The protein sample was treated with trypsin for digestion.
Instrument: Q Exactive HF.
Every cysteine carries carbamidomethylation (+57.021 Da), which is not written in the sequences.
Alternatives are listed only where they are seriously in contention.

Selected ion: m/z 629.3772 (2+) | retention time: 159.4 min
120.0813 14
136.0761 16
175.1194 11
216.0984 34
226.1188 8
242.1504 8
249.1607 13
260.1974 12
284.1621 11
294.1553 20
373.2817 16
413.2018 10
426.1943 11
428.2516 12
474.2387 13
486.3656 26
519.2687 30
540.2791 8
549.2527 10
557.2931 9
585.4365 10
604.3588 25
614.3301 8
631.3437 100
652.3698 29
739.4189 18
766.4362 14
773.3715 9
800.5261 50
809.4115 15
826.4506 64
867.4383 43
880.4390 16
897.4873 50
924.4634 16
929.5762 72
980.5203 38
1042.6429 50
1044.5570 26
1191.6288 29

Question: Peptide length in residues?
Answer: Residue count: 11.

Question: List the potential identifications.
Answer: TNLENTVLLLK (confidence 99%)

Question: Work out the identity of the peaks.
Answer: 929.58: y8; 800.53: y7; 216.10: b2; 486.37: y4; 373.28: y3; 260.20: y2; 428.25: int. NTVL; 585.44: y5

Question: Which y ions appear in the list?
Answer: y2, y3, y4, y5, y7 and y8.

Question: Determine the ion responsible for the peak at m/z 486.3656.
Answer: You are looking at y4 at m/z 486.3656, which corresponds to the last 4 residues (LLLK), charge 1+.

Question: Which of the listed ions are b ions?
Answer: b2.